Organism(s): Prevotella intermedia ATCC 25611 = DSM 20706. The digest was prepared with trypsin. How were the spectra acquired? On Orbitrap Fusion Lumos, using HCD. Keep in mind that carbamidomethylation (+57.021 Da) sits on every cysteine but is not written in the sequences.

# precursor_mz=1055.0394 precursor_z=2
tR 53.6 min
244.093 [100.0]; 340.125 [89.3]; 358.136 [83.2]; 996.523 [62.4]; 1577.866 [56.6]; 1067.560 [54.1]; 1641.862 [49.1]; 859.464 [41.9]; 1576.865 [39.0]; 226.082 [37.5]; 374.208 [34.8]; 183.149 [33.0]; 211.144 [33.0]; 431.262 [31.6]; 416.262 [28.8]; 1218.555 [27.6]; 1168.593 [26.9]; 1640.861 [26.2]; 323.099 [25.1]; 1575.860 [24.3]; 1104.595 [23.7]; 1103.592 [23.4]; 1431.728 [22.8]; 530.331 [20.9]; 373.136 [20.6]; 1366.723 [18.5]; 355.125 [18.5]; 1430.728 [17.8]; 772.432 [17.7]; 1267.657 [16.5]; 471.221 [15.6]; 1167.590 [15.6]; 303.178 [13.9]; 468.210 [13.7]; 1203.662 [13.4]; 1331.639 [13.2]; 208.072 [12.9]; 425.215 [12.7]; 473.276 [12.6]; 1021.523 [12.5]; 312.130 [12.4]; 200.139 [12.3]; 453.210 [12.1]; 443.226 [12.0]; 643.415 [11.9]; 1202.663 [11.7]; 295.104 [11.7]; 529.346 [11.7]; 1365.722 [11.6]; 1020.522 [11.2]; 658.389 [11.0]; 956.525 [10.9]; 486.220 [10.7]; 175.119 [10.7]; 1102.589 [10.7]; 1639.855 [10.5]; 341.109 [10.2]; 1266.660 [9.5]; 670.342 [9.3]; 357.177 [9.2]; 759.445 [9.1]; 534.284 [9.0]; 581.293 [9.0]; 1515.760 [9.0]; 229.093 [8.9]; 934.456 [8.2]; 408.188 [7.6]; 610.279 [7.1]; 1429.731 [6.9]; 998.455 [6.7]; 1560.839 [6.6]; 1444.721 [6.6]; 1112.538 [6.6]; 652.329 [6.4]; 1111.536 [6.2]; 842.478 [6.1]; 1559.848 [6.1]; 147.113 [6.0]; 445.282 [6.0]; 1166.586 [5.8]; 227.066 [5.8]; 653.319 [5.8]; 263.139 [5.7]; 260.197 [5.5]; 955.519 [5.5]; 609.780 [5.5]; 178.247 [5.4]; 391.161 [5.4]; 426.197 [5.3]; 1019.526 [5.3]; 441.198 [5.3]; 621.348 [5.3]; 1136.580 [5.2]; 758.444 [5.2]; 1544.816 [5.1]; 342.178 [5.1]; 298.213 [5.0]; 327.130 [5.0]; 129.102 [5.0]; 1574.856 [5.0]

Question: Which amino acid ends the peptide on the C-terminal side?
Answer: K (lysine).

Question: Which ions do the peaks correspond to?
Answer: 129.102 y1-H2O, 147.113 y1, 226.082 b2-H2O, 227.066 b2-NH3, 244.093 b2, 260.197 y2, 340.125 b3-H2O, 341.109 b3-NH3, 342.178 int(NNL), 358.136 b3, 374.208 int(PIY), 431.262 y4, 443.226 a4, 453.210 b4-H2O, 471.221 b4, 473.276 int(PIYV), 530.331 y5, 643.415 y6, 758.444 y7, 955.519 y9-CH4SO, 1019.526 y9, 1102.589 y10-CH4SO, 1166.586 y10, 1515.760 b13-CH4SO, 1574.856 y14-CH4SO

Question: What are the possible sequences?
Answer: ENNLPIYVFNM(ox)DIVGNLK (prob. 99%)

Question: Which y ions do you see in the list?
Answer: y1, y2, y4, y5, y6, y7, y9 and y10.

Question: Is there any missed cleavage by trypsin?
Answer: Missed sites: 0.

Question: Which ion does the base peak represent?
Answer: The ion observed at m/z 244.093 is b2. It represents the first 2 residues (EN), charge 1+.